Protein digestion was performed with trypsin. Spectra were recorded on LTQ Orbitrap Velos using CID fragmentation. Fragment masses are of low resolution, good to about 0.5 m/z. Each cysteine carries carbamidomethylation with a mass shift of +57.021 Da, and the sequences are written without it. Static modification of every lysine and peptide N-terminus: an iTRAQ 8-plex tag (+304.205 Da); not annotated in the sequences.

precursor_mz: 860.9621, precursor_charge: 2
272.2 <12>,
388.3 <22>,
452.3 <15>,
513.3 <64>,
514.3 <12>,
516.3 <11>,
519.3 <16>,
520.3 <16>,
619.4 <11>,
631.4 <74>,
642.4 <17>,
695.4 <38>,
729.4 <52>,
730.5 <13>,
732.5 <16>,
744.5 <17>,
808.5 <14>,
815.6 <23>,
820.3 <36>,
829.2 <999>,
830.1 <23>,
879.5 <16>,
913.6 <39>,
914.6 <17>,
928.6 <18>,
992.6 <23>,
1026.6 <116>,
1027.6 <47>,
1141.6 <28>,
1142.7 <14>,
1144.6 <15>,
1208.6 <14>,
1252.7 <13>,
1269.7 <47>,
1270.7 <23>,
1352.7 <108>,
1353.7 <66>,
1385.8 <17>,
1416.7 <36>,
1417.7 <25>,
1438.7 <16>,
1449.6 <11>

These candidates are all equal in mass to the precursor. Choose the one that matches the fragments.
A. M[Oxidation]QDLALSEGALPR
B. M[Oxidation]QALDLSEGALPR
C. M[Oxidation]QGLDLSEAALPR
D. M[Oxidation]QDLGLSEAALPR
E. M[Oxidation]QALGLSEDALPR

Final answer: A, M[Oxidation]QDLALSEGALPR.

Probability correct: 99%
Ions assigned:
  272.2 y2
  452.3 b1
  513.3 y5
  514.3 y5 M+1
  695.4 b3
  729.4 y7
  730.5 y7 M+1
  879.5 b5
  913.6 y9
  914.6 y9 M+1
  992.6 b6
  1026.6 y10
  1027.6 y10 M+1
  1141.6 y11
  1142.7 y11 M+1
  1208.6 b8
  1269.7 y12
  1270.7 y12 M+1